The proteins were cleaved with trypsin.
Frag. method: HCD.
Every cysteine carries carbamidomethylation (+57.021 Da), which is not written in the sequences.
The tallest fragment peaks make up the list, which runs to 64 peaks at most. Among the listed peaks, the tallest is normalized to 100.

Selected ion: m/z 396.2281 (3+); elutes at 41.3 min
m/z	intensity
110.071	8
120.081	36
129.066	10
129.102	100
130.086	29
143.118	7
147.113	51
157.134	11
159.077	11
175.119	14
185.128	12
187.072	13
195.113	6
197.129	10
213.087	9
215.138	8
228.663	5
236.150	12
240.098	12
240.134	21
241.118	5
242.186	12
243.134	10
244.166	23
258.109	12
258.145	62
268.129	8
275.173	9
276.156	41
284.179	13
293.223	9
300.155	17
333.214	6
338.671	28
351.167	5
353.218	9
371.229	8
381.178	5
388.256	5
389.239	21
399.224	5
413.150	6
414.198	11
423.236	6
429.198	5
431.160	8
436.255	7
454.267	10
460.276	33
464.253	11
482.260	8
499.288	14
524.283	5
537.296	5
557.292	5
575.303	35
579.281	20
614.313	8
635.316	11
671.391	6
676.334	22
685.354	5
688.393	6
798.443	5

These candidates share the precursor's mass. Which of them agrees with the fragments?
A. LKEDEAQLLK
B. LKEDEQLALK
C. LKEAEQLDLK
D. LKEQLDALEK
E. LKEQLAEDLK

Pick D, LKEQLDALEK.

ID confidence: 99%
Fragment annotation:
y1-H2O 129.102
y1-NH3 130.086
y1 147.113
b2 242.186
y2-H2O 258.145
y2 276.156
int(LDA) 300.155
b3-H2O 353.218
b3 371.229
y3 389.239
int(DALE) 429.198
y4 460.276
b4-NH3 482.260
b4 499.288
y9^2 537.296
y5-H2O 557.292
y5 575.303
y6 688.393
b7 798.443